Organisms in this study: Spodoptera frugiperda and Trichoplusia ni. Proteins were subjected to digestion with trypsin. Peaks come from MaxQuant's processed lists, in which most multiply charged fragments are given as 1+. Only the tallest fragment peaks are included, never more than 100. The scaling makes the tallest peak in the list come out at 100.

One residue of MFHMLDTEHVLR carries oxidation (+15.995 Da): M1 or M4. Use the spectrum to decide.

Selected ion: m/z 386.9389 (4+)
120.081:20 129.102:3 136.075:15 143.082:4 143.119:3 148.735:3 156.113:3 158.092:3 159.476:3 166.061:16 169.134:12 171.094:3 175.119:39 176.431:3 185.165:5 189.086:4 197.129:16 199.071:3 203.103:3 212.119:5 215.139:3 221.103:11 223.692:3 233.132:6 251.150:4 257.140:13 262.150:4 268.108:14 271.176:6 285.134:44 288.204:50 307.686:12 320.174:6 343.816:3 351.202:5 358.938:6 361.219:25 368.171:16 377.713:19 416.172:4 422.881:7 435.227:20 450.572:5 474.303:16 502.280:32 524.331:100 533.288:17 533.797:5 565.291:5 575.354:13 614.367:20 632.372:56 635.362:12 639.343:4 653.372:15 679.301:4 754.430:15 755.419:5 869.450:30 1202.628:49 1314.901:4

Looking at b3+ at 416.172, y10+++ at 422.881 and y9++ at 565.291, the match is with M4, not with M1. Result: site M4, MFHM(ox)LDTEHVLR.

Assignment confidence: 0.98
Peaks accounted for: 175.119 y1+; 288.204 y2+; 524.331 y4+; 653.372 y5+; 754.430 y6+; 377.713 y6++; 869.450 y7+; 435.227 y7++; 565.291 y9++; 422.881 y10+++; 416.172 b3+; 158.092 y1-NH3+; 271.176 y2-NH3+; 635.362 y5-H2O+; 533.288 y9-CH4SO++; 1202.628 y10-CH4SO+; 257.140 internal FH-CO; 285.134 internal FH; 120.081 imm F